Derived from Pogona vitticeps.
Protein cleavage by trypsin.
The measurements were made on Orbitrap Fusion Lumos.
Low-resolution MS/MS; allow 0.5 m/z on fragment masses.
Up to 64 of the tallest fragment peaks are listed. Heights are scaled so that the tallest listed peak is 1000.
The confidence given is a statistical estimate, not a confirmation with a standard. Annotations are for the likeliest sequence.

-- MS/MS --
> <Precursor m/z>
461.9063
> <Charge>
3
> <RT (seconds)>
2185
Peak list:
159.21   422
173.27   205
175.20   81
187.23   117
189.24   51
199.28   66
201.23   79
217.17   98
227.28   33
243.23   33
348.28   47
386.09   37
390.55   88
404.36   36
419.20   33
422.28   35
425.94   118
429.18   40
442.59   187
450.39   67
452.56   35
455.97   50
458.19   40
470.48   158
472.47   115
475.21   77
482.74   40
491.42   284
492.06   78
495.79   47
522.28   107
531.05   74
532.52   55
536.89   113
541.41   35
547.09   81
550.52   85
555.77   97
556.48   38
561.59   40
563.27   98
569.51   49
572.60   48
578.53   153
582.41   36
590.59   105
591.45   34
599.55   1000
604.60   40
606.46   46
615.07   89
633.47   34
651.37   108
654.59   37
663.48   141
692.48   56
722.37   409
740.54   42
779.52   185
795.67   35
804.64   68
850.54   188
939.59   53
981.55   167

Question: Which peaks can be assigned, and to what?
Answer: y1 +R (175.20); y3 +FK (450.39); y4 +K (578.53); y6 +SN (779.52); y6^2+ (390.55); y7 +A (850.54); y7^2+ (425.94); y8 +M (981.55); y8^2+ (491.42); y9^2+ +E (555.77); y10^2+ +S (599.55); b2 +SV (187.23); b10^2+ (541.41); y9-H2O^2+ (547.09); y10-H2O^2+ (590.59); a2 (159.21)

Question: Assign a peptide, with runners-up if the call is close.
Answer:
1. SVSEMASNKFKR, probability 0.99

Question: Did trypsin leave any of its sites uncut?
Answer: Yes: after K9 and K11 (2 in all).

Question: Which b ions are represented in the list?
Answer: b2 and b10.

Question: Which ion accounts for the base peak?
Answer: m/z 599.55 corresponds to y10^2+, i.e. the last 10 residues (SEMASNKFKR), charge 2+.